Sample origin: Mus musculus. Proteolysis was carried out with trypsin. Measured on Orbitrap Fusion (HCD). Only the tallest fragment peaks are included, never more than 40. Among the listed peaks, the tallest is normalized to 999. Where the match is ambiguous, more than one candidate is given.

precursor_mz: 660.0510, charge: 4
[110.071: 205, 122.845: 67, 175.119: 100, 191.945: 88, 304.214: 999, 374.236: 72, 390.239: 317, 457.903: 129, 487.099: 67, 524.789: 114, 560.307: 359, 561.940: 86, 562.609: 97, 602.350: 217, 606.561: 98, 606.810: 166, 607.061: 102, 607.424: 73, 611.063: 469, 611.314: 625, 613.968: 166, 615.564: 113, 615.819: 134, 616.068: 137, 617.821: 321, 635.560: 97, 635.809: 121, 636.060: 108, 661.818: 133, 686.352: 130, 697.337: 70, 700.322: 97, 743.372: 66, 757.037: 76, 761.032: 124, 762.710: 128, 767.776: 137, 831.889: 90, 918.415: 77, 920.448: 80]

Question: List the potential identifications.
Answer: [TMTpro]-S[Phospho]LDGVS[Phospho]ENHDAGPDGDK[TMTpro]R
Chance of being right: 99%

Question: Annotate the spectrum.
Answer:
ion	m/z
y2²⁺	304.214
y8²⁺	560.307
y9²⁺	617.821
y4²⁺	390.239
b3-H3PO4	602.350
immonium H	110.071
y10²⁺	686.352
y10³⁺	457.903
precursor-H3PO4⁴⁺ isotope	635.809
y7²⁺	524.789
precursor-H3PO4⁴⁺ 2nd isotope	636.060
y1	175.119
precursor-H3PO4⁴⁺	635.560
b3	700.322
y15-H3PO4²⁺	920.448
y2	607.424
y11²⁺	743.372

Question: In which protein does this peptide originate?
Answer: Erythrocyte membrane protein band 4.1 like 1 (Epb41l1, A0A2R8VHB6), residues 125 to 142.

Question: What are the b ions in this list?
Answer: b3.

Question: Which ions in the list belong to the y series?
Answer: y1, y2, y4, y7, y8, y9, y10 and y11.

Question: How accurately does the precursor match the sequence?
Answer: With a calculated m/z of 660.0514, the error comes to -0.6 ppm.